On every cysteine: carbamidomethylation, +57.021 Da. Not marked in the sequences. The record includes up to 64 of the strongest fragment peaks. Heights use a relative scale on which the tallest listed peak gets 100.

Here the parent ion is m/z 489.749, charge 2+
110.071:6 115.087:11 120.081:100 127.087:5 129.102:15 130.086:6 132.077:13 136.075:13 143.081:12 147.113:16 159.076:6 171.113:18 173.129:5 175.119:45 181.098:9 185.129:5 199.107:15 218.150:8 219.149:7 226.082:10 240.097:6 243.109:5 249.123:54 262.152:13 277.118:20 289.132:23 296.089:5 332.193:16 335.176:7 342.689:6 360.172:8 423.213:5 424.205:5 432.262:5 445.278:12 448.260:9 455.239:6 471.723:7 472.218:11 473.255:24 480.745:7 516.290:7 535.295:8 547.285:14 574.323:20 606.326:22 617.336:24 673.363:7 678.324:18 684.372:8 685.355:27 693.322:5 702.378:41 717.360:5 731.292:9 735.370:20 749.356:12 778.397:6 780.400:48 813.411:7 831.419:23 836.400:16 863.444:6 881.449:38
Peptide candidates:
- FEQEINAK - confident
Modifications: none; Theoretical neutral mass: 977.4818 Da; Explained intensity: 40%; Bonds covered: 7 of 7; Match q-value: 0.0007; Protein's organism: Homo sapiens; Order taken from the database: none
Annotated peaks:
110.071 6 n/a
115.087 11 n/a
120.081 100 imm(F)
127.087 5 n/a
129.102 15 y1-H2O
130.086 6 y1-NH3
132.077 13 n/a
136.075 13 n/a
143.081 12 n/a
147.113 16 y1
159.076 6 n/a
171.113 18 n/a
173.129 5 n/a
175.119 45 n/a
181.098 9 n/a
185.129 5 n/a
199.107 15 n/a
218.150 8 y2
219.149 7 n/a
226.082 10 n/a
240.097 6 n/a
243.109 5 n/a
249.123 54 a2
262.152 13 n/a
277.118 20 b2
289.132 23 n/a
296.089 5 n/a
332.193 16 y3
335.176 7 n/a
342.689 6 y6-H2O++
360.172 8 n/a
423.213 5 n/a
424.205 5 n/a
432.262 5 n/a
445.278 12 y4
448.260 9 n/a
455.239 6 n/a
471.723 7 n/a
472.218 11 n/a
473.255 24 n/a
480.745 7 prec-H2O++
516.290 7 n/a
535.295 8 n/a
547.285 14 n/a
574.323 20 y5
606.326 22 n/a
617.336 24 n/a
673.363 7 n/a
678.324 18 n/a
684.372 8 y6-H2O
685.355 27 y6-NH3
693.322 5 n/a
702.378 41 y6
717.360 5 n/a
731.292 9 n/a
735.370 20 n/a
749.356 12 n/a
778.397 6 n/a
780.400 48 n/a
813.411 7 y7-H2O
831.419 23 y7
836.400 16 n/a
863.444 6 n/a
881.449 38 n/a

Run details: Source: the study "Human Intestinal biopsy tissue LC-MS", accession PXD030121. Species sampled: Homo sapiens. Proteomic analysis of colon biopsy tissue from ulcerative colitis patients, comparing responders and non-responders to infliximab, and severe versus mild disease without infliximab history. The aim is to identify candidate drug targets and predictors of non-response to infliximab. Sample conditions: material: colon biopsy tissue; clinical group: severe ulcerative colitis; treatment: none (no infliximab history). Enzyme: trypsin. Mass spectrometer: Orbitrap Exploris 480. Fragmentation method: HCD.